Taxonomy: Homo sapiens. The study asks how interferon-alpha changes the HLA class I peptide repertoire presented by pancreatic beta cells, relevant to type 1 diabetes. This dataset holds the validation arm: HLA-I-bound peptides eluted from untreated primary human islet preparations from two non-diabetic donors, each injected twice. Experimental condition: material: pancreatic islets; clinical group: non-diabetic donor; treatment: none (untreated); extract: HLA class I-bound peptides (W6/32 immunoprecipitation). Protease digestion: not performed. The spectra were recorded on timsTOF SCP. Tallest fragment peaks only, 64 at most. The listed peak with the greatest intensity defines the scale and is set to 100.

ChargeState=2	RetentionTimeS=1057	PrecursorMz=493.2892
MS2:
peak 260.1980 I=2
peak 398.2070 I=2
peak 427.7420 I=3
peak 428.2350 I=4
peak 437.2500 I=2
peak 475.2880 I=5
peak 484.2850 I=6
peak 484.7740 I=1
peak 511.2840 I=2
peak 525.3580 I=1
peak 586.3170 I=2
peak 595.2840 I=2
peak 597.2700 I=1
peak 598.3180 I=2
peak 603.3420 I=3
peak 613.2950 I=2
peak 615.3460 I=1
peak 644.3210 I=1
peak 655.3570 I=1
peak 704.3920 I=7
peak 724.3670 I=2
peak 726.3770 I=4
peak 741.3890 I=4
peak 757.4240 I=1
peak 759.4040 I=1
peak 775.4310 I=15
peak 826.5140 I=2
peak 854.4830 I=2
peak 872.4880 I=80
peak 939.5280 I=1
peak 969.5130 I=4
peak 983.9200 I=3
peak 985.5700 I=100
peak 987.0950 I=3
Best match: IPATQSQKI 0.99
Chemical formula: C43H76N12O14
Calculated mass: 984.5604 Da
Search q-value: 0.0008
Neutral mass: 984.564 Da
Fragment assignments:
260.1980 → y2+
398.2070 → internal-PATQ
427.7420 → b8++
428.2350 → y8-NH3++
475.2880 → y4+
484.2850 → prec-H2O++
484.7740 → prec-NH3++
511.2840 → b5+
586.3170 → y5-NH3+
598.3180 → b6+
603.3420 → y5+
613.2950 → internal-PATQSQ
704.3920 → y6+
726.3770 → b7+
757.4240 → y7-H2O+
775.4310 → y7+
854.4830 → b8+
872.4880 → y8+
985.5700 → prec+